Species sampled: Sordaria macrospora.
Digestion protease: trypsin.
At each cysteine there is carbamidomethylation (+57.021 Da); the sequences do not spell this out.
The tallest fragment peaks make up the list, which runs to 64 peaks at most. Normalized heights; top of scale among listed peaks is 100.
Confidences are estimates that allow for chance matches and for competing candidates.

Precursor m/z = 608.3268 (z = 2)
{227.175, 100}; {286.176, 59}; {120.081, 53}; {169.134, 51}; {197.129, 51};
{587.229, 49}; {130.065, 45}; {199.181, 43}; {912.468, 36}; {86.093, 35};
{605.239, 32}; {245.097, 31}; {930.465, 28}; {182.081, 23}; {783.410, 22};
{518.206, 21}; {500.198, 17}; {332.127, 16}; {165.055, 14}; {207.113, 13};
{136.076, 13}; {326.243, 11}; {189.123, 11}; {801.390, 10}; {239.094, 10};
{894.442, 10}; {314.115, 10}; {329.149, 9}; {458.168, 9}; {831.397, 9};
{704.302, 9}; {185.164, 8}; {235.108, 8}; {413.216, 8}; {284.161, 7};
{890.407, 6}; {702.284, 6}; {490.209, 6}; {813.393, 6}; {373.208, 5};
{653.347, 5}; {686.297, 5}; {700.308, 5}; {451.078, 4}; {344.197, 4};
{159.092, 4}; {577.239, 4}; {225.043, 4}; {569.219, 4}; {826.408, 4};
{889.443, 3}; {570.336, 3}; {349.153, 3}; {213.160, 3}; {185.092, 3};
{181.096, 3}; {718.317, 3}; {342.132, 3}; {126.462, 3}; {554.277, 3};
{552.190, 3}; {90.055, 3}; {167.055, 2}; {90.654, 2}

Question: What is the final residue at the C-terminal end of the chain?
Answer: A = alanine.

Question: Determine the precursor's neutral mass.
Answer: 1214.639 Da, where the mass equals 2 times (m/z − 1.00728).

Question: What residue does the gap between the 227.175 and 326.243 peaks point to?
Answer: Gap of 99.068 observed, consistent with residue mass 99.068 for valine (V).

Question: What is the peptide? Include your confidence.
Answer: ILVPM[+15.9949]SWSPVA 99%

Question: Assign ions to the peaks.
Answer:
y1: 90.055
imm(W): 159.092
y2: 189.123
a2: 199.181
b2: 227.175
internal SPV: 284.161
y3: 286.176
internal PM[+15.9949]S-H2O: 314.115
b3: 326.243
internal PM[+15.9949]S: 332.127
y4: 373.208
internal PM[+15.9949]SW: 518.206
b5: 570.336
internal PM[+15.9949]SWS: 605.239
y8-CH4SO: 826.408
y8: 890.407
b8-H2O: 912.468
b8: 930.465

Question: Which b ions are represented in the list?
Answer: b2, b3, b5 and b8.